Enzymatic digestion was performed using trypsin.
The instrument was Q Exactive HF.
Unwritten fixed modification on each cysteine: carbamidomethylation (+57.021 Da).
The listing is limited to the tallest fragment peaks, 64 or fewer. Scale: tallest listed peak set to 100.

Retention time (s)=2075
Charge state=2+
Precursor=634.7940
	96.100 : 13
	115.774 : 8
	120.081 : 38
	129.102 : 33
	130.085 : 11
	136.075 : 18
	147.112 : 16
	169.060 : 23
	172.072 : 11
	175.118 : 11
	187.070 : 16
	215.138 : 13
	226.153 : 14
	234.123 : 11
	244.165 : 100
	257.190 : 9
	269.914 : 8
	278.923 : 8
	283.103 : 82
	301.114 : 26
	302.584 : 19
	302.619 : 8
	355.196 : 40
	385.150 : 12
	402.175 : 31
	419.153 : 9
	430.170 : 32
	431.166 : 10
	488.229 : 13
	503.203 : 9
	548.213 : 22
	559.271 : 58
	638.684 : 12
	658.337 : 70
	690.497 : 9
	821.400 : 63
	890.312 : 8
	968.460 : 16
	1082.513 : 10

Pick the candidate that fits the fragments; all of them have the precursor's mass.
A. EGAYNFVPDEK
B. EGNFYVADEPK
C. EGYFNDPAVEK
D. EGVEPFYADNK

EGNFYVADEPK (B).

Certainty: secure, 99%
Peaks accounted for: 147.11 [y1 +K]; 244.17 [y2 +P]; 488.23 [y4 +DE]; 559.27 [y5 +A]; 658.34 [y6 +V]; 821.40 [y7 +Y]; 968.46 [y8 +F]; 1082.51 [y9 +N]; 187.07 [b2 +EG]; 301.11 [b3 +N]; 129.10 [y1-H2O]; 130.09 [y1-NH3]; 226.15 [y2-H2O]; 355.20 [y3-H2O]; 169.06 [b2-H2O]; 283.10 [b3-H2O]; 430.17 [b4-H2O]; 172.07 [int. GN]; 120.08 [imm(F)]; 136.08 [imm(Y)]